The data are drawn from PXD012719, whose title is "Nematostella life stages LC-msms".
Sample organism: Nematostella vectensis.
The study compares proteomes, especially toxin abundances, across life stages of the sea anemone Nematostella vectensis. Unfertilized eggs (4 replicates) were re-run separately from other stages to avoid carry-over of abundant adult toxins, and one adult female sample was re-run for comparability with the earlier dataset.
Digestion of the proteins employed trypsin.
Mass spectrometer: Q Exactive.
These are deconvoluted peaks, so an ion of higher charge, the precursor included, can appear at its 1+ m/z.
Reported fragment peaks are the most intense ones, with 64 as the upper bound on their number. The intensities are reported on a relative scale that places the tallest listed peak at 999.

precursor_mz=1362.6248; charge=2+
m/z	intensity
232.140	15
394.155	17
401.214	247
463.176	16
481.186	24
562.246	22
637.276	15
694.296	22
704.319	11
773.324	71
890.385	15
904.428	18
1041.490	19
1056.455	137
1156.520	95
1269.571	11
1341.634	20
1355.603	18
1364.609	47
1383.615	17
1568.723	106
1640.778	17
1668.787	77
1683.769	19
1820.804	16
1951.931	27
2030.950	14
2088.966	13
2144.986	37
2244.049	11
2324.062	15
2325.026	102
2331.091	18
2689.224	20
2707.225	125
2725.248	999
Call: C(pyrocam)LHSVGGPLHDGKNNVPWPC(cam)DPER (0.70)
Peak labels: {"b3": 394.155, "y3": 401.214, "b4-H2O": 463.176, "b4": 481.186, "b5-H2O": 562.246, "b6": 637.276, "b7": 694.296, "y6": 773.324, "b9": 904.428, "b10": 1041.490, "y8": 1056.455, "b11": 1156.520, "y10": 1269.571, "b13": 1341.634, "y11": 1383.615, "y13": 1568.723, "b16": 1668.787, "y14": 1683.769, "y15": 1820.804, "b18": 1951.931, "y17": 2030.950, "y19": 2144.986, "y20": 2244.049, "y21": 2331.091}